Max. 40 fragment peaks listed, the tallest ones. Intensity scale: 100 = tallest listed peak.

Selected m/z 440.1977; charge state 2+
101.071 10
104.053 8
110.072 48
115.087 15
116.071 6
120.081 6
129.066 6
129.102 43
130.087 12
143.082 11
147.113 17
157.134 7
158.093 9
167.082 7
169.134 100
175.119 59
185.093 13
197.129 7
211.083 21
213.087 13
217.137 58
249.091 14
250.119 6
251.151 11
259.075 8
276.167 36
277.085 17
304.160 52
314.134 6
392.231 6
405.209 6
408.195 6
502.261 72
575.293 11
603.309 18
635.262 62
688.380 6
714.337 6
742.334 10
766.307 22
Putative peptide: M(ox)ETPETR, probability 0.99
Molecular formula: C34H58N10O15S; Precursor mass error: +0.5 ppm; Bonds covered: 5 of 6; From protein: Uncharacterized acyl-CoA thioester hydrolase YkhA (ykhA, P49851); Precursor neutral mass: 878.381 Da
Fragment assignments:
101.071 10 ?
104.053 8 imm. M
110.072 48 ?
115.087 15 ?
116.071 6 ?
120.081 6 ?
129.066 6 ?
129.102 43 ?
130.087 12 ?
143.082 11 ?
147.113 17 ?
157.134 7 ?
158.093 9 y_1-NH3
167.082 7 ?
169.134 100 ?
175.119 59 y_1
185.093 13 ?
197.129 7 ?
211.083 21 ?
213.087 13 b_2-CH4SO
217.137 58 ?
249.091 14 a_2
250.119 6 ?
251.151 11 ?
259.075 8 b_2-H2O
276.167 36 y_2
277.085 17 b_2
304.160 52 ?
314.134 6 b_3-CH4SO
392.231 6 ?
405.209 6 y_3
408.195 6 precursor-CH4SO^2+
502.261 72 y_4
575.293 11 ?
603.309 18 y_5
635.262 62 ?
688.380 6 ?
714.337 6 y_6-H2O
742.334 10 ?
766.307 22 ?

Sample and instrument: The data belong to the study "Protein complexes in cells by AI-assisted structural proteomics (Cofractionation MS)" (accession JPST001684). Sample from Bacillus subtilis subsp. subtilis str. 168. Recorded for this sample: strain: 168. Peptides were produced with trypsin as the protease. The peptides were measured on Q Exactive.